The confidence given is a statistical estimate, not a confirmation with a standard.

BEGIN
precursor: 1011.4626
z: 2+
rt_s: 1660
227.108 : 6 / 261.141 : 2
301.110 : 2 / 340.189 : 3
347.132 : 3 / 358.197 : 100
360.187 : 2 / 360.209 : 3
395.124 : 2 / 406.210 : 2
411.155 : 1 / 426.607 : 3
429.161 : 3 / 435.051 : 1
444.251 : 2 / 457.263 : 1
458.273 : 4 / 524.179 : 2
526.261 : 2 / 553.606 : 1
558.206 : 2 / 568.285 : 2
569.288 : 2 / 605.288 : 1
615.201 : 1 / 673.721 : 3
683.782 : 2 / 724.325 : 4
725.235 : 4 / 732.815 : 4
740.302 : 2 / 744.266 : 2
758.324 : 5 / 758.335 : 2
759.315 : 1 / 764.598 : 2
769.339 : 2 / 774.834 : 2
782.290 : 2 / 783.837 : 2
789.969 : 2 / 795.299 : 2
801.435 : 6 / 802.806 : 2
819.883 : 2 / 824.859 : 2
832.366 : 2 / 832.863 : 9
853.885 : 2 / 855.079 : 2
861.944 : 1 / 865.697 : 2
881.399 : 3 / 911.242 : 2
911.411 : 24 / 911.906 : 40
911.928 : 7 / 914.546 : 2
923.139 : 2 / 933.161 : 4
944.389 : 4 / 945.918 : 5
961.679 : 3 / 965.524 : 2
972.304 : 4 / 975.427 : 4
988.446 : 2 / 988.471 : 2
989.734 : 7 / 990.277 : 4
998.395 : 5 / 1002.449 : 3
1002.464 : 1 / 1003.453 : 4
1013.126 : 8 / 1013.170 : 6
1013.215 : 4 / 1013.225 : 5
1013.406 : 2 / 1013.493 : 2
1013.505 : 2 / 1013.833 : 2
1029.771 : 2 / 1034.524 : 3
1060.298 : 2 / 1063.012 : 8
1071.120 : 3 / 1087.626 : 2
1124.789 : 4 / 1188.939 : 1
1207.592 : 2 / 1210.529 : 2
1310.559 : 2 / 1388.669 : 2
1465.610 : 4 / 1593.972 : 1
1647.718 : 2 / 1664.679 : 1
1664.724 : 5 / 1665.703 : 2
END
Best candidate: SLPSDEEGENYSKEVPEI - firm, 99%
Elemental formula: C86H132N20O36
Error: -0.3 ppm
Explained intensity: 51%
Neutral mass: 2020.911 Da
Order taken from the database: S1-L2, P3-E7, N10-Y11, S12-E14
Peak labels:
  261.141 y2
  358.197 y3
  457.263 y4
  801.435 y7
  1207.592 y10
  911.411 y16++
  758.324 b7
  944.389 b9
  1664.724 b15
  832.863 b15++
  881.399 b16++
  945.918 b17++
  340.189 y3-H2O
  853.885 y15-H2O++
  740.302 b7-H2O
  774.834 b14-NH3++
  1647.718 b15-NH3
  1002.464 parent-H2O++
  429.161 internal-PSDE
  558.206 internal-PSDEE
  911.906 y16++ M+1

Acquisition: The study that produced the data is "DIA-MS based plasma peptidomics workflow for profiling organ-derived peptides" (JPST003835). organism=Mus musculus. The sample: material: cerebellum; extract: endogenous peptide extract. The spectra come from peptides that were not subjected to protease digestion. Spectrometer: timsTOF HT.